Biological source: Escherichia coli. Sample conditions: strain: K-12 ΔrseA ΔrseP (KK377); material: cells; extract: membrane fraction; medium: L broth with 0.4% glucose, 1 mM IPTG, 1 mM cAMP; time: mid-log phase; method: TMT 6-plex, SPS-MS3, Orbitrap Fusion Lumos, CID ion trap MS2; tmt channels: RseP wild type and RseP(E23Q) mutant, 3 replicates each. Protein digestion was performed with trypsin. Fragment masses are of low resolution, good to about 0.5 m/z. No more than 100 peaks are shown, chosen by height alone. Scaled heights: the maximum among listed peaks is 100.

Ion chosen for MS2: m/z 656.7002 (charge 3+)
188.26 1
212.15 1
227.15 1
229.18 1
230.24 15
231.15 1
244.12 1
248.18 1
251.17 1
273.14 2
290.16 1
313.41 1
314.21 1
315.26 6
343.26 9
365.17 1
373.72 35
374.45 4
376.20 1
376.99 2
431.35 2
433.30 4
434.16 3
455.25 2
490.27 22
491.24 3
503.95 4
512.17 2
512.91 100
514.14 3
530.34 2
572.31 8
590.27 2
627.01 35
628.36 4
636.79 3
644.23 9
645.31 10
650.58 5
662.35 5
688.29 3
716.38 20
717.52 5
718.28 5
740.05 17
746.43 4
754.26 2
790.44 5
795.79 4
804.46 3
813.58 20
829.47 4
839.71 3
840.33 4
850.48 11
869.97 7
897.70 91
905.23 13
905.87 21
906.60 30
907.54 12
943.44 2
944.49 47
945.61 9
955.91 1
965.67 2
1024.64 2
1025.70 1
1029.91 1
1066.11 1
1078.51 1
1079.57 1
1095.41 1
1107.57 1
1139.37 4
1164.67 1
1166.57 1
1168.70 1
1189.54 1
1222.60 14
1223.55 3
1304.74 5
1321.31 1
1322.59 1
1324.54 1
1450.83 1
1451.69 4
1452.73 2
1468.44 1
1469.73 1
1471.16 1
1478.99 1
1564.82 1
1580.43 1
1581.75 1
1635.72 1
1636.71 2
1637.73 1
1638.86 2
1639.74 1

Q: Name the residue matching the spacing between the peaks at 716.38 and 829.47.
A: The residue matching the gap of 113.09 is leucine or isoleucine (L/I), residue mass 113.08.

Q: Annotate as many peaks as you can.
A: 746.43 -> y(4) | 373.72 -> y(4)(2+) | 512.91 -> y(6)(2+) +YD | 627.01 -> y(8)(2+) +ID | 740.05 -> y(10)(2+) +PE | 813.58 -> y(11)(2+) +F | 343.26 -> b(1) +(+229.16)-I | 490.27 -> b(2) +F | 716.38 -> b(4) +PE | 829.47 -> b(5) +I | 944.49 -> b(6) +D | 1107.57 -> b(7) +Y | 1222.60 -> b(8) +D | 790.44 -> b(9)(2+) +K(+229.16) | 897.70 -> b(11)(2+) +VD | 273.14 -> y(2)-NH3 | 503.95 -> y(6)-H2O(2+) | 804.46 -> y(11)-H2O(2+) | 315.26 -> a(1) | 491.24 -> b(2) 13C | 717.52 -> b(4) 13C | 945.61 -> b(6) 13C | 1223.55 -> b(8) 13C

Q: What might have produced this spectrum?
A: (+229.16)-IFPEIDYDK(+229.16)VDR
Match confidence: 99%

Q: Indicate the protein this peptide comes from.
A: Large ribosomal subunit protein uL5 (rplE, P62401), residues 137 to 148.

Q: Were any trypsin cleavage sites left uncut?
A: Total missed: 1 (after K9).